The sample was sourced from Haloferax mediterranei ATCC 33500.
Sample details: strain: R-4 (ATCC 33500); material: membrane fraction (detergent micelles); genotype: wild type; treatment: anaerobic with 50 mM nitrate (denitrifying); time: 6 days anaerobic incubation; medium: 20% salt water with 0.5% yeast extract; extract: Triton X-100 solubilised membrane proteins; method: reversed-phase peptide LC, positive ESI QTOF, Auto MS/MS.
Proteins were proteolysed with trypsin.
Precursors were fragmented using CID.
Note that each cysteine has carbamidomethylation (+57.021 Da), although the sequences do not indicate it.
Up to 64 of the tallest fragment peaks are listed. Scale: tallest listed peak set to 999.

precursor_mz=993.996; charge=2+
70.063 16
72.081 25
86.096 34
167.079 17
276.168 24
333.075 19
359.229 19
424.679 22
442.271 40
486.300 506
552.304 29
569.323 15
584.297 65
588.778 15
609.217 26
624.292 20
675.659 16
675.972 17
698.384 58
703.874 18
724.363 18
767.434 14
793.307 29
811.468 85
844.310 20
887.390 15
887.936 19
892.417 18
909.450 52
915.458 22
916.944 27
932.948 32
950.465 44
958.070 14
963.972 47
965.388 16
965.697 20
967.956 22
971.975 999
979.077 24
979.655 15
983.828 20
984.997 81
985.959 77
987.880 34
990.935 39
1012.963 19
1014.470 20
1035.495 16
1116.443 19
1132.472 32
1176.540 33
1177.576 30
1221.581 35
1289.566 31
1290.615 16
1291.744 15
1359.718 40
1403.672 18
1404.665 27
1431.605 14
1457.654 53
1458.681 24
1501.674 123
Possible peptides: unidentified